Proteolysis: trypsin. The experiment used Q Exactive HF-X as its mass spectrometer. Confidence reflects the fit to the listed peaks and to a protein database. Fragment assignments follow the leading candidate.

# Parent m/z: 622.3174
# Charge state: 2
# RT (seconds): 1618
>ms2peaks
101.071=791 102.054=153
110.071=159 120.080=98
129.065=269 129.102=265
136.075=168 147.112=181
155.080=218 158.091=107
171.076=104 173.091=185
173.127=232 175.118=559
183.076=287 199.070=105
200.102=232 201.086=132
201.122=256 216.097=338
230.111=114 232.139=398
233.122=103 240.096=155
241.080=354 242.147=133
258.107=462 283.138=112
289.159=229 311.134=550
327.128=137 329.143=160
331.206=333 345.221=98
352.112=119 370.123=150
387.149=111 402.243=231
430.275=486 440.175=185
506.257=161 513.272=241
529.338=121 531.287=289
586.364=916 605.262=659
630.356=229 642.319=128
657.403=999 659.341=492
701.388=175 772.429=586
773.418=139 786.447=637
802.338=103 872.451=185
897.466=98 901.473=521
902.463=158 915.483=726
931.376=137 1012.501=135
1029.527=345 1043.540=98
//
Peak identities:
y1	175.118
y2	232.139
y3	331.206
y4	430.275
y5	529.338
y6	586.364
y7	657.403
y8	786.447
y9	915.483
y10	1043.540
b2	201.086
b3	329.143
y1-17	158.091
y9-18	897.466
y10-18^2	513.272
b2-18	183.076
b3-18	311.134
b4-18	440.175
a1	102.054
a2	173.091
int. AG	129.065
int. AQ	200.102
int. QE-28	230.111
int. QE-18	240.096
int. QE	258.107
int. QEE	387.149
Imm-Q	101.071
Suggested sequence: EAQEEAGVVVGR - near certain
Mods: none
Intensity explained: 54%
Backbone bonds with an ion: 10 of 11
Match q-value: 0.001
Precursor neutral mass: 1242.620 Da